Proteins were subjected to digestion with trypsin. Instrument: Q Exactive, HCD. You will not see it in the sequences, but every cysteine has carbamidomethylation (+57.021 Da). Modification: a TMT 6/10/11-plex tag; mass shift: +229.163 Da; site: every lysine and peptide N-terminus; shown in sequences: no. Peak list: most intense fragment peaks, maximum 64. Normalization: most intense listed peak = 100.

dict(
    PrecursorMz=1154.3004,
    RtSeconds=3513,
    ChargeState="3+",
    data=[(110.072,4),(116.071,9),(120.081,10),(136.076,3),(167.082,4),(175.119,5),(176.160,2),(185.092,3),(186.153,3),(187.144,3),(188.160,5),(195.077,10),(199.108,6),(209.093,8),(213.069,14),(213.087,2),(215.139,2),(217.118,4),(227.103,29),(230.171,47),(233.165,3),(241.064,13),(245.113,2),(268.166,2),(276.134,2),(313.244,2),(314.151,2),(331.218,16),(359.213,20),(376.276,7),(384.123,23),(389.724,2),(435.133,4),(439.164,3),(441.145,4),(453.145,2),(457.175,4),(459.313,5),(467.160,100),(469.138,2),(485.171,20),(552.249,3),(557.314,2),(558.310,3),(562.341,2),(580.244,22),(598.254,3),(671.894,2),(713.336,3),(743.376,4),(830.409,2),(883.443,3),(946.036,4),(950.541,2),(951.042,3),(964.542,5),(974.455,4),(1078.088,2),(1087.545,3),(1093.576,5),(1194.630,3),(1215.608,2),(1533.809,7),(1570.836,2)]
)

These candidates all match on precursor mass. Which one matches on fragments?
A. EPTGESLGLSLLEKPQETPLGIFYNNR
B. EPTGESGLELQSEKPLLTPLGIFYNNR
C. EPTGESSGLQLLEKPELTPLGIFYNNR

Best fit: C

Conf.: 0.99
Ion assignments:
230.171  tag ion
359.213  b1
331.218  a1
120.081  immonium F
1533.809  y13
964.542  b14(2+)
1093.576  y9
175.119  y1
974.455  b8
946.036  y14(2+)
743.376  b5
136.076  immonium Y
883.443  y7
713.336  y5
1194.630  y10
1087.545  b9
1215.608  b10
557.314  b3
830.409  b6
268.166  int(PLG)